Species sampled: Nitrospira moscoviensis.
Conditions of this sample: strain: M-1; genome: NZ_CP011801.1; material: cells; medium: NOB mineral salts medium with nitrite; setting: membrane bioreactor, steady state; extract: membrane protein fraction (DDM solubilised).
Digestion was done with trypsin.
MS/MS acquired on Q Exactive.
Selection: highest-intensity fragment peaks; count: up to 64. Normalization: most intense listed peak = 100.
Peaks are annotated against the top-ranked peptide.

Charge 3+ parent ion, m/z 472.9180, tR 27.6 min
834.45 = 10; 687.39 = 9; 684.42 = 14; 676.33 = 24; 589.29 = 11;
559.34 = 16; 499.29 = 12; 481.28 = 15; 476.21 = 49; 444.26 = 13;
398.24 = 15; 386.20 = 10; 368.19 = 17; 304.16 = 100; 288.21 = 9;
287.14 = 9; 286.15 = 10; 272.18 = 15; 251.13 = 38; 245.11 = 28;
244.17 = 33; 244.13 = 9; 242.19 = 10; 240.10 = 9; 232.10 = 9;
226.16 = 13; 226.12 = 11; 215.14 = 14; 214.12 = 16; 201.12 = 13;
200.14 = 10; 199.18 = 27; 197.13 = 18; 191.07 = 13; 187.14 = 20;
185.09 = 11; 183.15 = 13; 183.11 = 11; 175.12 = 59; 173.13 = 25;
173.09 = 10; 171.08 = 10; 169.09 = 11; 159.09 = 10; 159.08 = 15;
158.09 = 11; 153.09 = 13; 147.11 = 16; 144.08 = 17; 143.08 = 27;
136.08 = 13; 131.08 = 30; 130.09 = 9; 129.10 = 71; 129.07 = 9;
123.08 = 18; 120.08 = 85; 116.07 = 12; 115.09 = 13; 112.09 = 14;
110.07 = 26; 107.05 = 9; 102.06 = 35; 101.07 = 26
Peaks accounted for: 175.12 y1, 304.16 y2, 476.21 y4, 589.29 y5, 676.33 y6, 215.14 b2, 499.29 b6, 158.09 y1-NH3, 286.15 y2-H2O, 197.13 b2-H2O, 481.28 b6-H2O, 187.14 a2, 214.12 internal AAA, 226.12 internal TAA-H2O, 244.13 internal TAA, 102.06 imm. E, 112.09 imm. R-NH3
Ranking:
- LTAAAALESIGDER	secure, 99%
Modifications: none
Chemical formula: C59H101N17O23
Error: +4.6 ppm
Intensity explained: 34%
Bond coverage: 7 of 13
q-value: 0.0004
Source protein: HEAT repeat domain-containing protein (NITMOv2_1179, A0A0K2G9J4)